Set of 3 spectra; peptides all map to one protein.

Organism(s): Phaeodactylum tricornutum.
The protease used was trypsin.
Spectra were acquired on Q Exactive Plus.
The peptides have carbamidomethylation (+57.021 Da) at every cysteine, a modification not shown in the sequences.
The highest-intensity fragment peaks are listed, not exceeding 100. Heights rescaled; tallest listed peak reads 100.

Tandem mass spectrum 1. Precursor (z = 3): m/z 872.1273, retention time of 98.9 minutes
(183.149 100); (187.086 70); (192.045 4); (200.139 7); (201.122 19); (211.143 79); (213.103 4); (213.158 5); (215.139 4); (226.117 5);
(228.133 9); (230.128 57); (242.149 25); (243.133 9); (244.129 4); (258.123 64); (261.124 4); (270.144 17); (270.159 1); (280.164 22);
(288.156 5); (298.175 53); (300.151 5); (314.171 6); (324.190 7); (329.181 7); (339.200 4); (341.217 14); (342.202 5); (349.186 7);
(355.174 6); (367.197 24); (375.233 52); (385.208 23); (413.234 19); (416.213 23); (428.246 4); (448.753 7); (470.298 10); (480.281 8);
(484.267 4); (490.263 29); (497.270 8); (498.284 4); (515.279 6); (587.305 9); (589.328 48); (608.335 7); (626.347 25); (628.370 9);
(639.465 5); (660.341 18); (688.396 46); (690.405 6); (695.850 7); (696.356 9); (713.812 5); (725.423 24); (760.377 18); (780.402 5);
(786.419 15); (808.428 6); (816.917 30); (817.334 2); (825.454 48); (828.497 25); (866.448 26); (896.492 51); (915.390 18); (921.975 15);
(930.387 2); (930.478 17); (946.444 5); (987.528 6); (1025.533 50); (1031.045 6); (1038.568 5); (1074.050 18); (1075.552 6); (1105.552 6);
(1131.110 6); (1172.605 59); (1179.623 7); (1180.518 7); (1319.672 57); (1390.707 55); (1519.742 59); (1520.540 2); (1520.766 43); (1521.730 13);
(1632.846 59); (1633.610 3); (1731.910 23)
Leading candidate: AWPLSSLQVLEAFFEAHVVDTVR
How sure: near certain
Ion assignments: 375.23 = y3+; 490.26 = y4+; 589.33 = y5+; 688.40 = y6+; 825.45 = y7+; 413.23 = y7++; 896.49 = y8+; 448.75 = y8++; 1025.53 = y9+; 1172.61 = y10+; 1319.67 = y11+; 660.34 = y11++; 1390.71 = y12+; 695.85 = y12++; 1519.74 = y13+; 760.38 = y13++; 1632.85 = y14+; 816.92 = y14++; 1731.91 = y15+; 866.45 = y15++; 930.48 = y16++; 1074.05 = y19++; 786.42 = y21+++; 258.12 = b2+; 355.17 = b3+; 808.43 = y7-NH3+; 921.98 = y16-NH3++; 230.13 = a2+; 183.15 = int. PL-CO; 200.14 = int. QV-CO; 201.12 = int. LS; 211.14 = int. PL; 213.16 = int. VL; 215.14 = int. LE-CO; 228.13 = int. QV; 242.15 = int. LQ; 243.13 = int. LE; 270.14 = int. LSS-H2O; 280.16 = int. PLS-H2O; 288.16 = int. LSS; 298.18 = int. PLS; 314.17 = int. LEA; 324.19 = int. VLE-H2O; 329.18 = int. SLQ; 341.22 = int. LQV; 342.20 = int. VLE; 385.21 = int. PLSS; 416.21 = int. SSLQ; 428.25 = int. SLQV; 626.35 = int. PLSSLQ; 696.36 = y12++ 13C

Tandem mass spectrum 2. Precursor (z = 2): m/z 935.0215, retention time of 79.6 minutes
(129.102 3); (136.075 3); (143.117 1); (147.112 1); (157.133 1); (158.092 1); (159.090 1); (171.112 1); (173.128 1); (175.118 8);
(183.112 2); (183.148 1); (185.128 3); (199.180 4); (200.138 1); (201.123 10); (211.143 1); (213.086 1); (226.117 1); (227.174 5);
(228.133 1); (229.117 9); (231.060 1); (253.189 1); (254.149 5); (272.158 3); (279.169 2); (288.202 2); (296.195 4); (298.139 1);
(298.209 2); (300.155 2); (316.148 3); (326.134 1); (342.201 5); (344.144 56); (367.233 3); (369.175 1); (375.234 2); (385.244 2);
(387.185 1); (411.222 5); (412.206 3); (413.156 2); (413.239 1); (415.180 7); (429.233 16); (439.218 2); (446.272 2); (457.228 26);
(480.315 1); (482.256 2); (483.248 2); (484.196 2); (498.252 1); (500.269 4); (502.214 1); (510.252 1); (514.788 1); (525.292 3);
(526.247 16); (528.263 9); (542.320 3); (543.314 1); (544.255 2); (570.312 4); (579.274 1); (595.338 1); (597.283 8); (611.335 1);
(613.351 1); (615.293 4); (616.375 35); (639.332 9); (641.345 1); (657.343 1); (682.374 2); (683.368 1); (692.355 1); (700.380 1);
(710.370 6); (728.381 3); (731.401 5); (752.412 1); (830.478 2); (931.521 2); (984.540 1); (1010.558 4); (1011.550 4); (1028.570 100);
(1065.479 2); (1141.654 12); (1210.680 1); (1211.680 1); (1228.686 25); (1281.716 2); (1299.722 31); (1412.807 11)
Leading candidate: IDDIIASLPTVDGLASLR
How sure: near certain
Ion assignments: 175.12 = y1+; 288.20 = y2+; 375.23 = y3+; 446.27 = y4+; 616.38 = y6+; 731.40 = y7+; 931.52 = y9+; 1028.57 = y10+; 514.79 = y10++; 1141.65 = y11+; 1228.69 = y12+; 1299.72 = y13+; 1412.81 = y14+; 229.12 = b2+; 344.14 = b3+; 457.23 = b4+; 570.31 = b5+; 641.35 = b6+; 728.38 = b7+; 158.09 = y1-NH3+; 1010.56 = y10-H2O+; 1011.55 = y10-NH3+; 1210.68 = y12-H2O+; 1281.72 = y13-H2O+; 326.13 = b3-H2O+; 439.22 = b4-H2O+; 710.37 = b7-H2O+; 201.12 = a2+; 316.15 = a3+; 429.23 = a4+; 542.32 = a5+; 613.35 = a6+; 700.38 = a7+; 143.12 = int. GL-CO; 157.13 = int. IA-CO; 171.11 = int. GL; 183.15 = int. LP-CO; 185.13 = int. IA; 199.18 = int. II-CO; 211.14 = int. LP; 227.17 = int. II; 231.06 = int. DD; 254.15 = int. IAS-H2O; 272.16 = int. IAS; 298.21 = int. IIA; 342.20 = int. DII; 385.24 = int. IIAS; 413.24 = int. DIIA; 1211.68 = y12-H2O+ 13C

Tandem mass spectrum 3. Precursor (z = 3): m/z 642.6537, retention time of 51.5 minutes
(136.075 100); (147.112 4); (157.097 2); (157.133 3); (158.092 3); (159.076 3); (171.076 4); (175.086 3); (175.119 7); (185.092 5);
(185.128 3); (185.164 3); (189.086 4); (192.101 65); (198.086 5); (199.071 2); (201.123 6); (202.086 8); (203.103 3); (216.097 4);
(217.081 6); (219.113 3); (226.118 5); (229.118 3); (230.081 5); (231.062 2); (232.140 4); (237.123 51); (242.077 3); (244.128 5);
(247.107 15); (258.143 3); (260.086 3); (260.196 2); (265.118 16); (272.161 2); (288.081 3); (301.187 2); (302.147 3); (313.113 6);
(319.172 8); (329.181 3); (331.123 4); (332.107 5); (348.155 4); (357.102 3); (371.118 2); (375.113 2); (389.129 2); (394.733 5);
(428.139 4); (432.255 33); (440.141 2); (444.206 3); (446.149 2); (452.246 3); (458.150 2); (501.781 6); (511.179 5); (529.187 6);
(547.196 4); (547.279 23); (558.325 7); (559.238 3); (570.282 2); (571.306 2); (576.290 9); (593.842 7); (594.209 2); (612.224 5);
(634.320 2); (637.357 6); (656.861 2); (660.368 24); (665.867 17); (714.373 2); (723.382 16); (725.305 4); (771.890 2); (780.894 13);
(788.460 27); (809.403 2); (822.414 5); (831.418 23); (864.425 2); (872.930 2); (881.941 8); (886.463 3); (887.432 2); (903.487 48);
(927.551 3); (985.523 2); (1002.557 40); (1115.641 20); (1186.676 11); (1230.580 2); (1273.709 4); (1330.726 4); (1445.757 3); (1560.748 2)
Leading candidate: YTTDDGSALVDKLDLSGR
How sure: near certain
Ion assignments: 175.12 = y1+; 232.14 = y2+; 319.17 = y3+; 432.26 = y4+; 547.28 = y5+; 660.37 = y6+; 788.46 = y7+; 394.73 = y7++; 903.49 = y8+; 452.25 = y8++; 1002.56 = y9+; 501.78 = y9++; 1115.64 = y10+; 558.33 = y10++; 1186.68 = y11+; 593.84 = y11++; 1273.71 = y12+; 637.36 = y12++; 1330.73 = y13+; 665.87 = y13++; 1445.76 = y14+; 723.38 = y14++; 780.89 = y15++; 831.42 = y16++; 881.94 = y17++; 265.12 = b2+; 158.09 = y1-NH3+; 302.15 = y3-NH3+; 886.46 = y8-NH3+; 985.52 = y9-NH3+; 656.86 = y13-H2O++; 714.37 = y14-H2O++; 771.89 = y15-H2O++; 822.41 = y16-H2O++; 872.93 = y17-H2O++; 247.11 = b2-H2O+; 348.16 = b3-H2O+; 237.12 = a2+; 157.13 = int. AL-CO; 159.08 = int. SA; 185.09 = int. TT-H2O; 185.13 = int. AL; 189.09 = int. TD-CO; 198.09 = int. GSA-H2O; 199.07 = int. TD-H2O; 201.12 = int. LS; 203.10 = int. TT; 216.10 = int. GSA; 217.08 = int. TD; 229.12 = int. LD; 231.06 = int. DD; 242.08 = int. DGS-H2O; 244.13 = int. DK; 258.14 = int. LSG; 260.09 = int. DGS; 272.16 = int. SAL; 288.08 = int. DDG; 329.18 = int. GSAL; 331.12 = int. DGSA; 332.11 = int. TDD; 375.11 = int. DDGS; 389.13 = int. TDDG; 136.08 = immonium Y

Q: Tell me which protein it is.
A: Uncharacterized protein (PHATRDRAFT_54869, B7G685).

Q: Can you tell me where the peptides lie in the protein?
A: YTTDDGSALVDKLDLSGR (35-52), AWPLSSLQVLEAFFEAHVVDTVR (53-75), IDDIIASLPTVDGLASLR (79-96).

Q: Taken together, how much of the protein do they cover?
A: The protein has 445 residues and they cover 59 of them (13%).